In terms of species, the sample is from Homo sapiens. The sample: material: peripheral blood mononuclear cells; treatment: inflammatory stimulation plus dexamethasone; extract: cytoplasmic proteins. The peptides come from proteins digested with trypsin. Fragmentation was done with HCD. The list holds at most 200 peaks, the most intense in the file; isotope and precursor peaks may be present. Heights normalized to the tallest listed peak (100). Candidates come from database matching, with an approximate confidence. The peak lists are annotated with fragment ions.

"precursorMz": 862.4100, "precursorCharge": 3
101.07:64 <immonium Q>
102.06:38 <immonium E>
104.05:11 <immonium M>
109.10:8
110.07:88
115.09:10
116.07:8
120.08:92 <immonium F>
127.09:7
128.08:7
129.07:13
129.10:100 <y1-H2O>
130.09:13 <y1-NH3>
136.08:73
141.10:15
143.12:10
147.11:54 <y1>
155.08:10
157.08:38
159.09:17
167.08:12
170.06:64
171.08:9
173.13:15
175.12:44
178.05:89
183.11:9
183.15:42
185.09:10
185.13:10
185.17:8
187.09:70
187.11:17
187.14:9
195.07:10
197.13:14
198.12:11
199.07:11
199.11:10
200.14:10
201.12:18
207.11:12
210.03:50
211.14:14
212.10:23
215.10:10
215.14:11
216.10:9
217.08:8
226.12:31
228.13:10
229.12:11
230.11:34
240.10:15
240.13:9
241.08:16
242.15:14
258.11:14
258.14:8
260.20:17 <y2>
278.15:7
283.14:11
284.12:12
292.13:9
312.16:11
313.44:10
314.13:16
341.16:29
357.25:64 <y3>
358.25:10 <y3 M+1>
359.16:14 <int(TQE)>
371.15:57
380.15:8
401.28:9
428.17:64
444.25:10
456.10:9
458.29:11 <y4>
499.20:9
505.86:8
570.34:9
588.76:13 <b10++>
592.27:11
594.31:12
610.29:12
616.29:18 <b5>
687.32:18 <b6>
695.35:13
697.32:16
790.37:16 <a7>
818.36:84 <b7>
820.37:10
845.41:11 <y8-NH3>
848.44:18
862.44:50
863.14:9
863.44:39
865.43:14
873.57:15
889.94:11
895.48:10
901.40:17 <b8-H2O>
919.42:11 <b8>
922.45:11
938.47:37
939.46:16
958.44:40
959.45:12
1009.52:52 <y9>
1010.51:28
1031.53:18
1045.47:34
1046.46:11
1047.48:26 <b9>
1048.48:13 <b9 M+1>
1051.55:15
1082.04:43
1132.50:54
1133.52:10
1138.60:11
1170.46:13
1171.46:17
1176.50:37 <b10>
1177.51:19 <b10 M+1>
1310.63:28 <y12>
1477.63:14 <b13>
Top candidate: ARMQEAMTQEVSDVFSDTTTPIK
Confidence: 99%
Close rivals: none found
Monoisotopic mass: 2584.2149 Da
Precursor mass error: -2.6 ppm
Cleavages seen: 13 of 22
Protein match: Vinculin (VCL, P18206)
Order not shown by the fragments: A1-E5, S12-D13, F15-T19